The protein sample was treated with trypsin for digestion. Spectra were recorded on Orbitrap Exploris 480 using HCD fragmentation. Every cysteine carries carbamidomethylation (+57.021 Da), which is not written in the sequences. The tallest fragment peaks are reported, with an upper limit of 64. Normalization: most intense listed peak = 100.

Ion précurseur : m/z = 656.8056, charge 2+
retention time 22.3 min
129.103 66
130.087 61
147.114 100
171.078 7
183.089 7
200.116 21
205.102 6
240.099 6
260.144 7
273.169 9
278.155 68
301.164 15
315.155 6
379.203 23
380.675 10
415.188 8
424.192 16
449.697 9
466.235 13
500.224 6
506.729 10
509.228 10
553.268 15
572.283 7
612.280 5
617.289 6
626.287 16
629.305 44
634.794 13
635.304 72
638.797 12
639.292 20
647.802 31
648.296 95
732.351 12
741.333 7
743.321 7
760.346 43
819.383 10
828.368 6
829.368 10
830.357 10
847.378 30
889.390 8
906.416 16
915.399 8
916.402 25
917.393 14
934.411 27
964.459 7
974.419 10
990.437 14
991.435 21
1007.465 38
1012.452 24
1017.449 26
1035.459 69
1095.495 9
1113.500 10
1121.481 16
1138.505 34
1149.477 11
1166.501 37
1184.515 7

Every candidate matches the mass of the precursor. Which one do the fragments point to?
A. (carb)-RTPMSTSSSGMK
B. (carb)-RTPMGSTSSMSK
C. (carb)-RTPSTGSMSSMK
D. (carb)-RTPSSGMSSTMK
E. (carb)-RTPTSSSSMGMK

D - (carb)-RTPSSGMSSTMK. The b and y ion matches total 10 for A, 8 for B, 11 for C, 23 for D and 13 for E.

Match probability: 0.90
What each peak is:
y1 147.114
y2 278.155
y3 379.203
y4 466.235
y5 553.268
y7 741.333
y8 828.368
y9 915.399
y10 1012.452
y10++ 506.729
y11 1113.500
b1 200.116
b2 301.164
b5 572.283
b6 629.305
b6++ 315.155
b7 760.346
b7++ 380.675
b8 847.378
b8++ 424.192
b9 934.411
b10 1035.459
b11 1166.501
y1-H2O 129.103
y1-NH3 130.087
y2-H2O 260.144
y11-H2O 1095.495
b6-NH3 612.280
b7-NH3 743.321
b8-H2O 829.368
b8-NH3 830.357
b8-H2O++ 415.188
b9-H2O 916.402
b10-H2O 1017.449
b10-H2O++ 509.228
b11-NH3 1149.477
a2 273.169
a7 732.351
a8 819.383
a9 906.416
a10 1007.465
a11 1138.505
precursor-H2O++ 647.802
precursor-NH3++ 648.296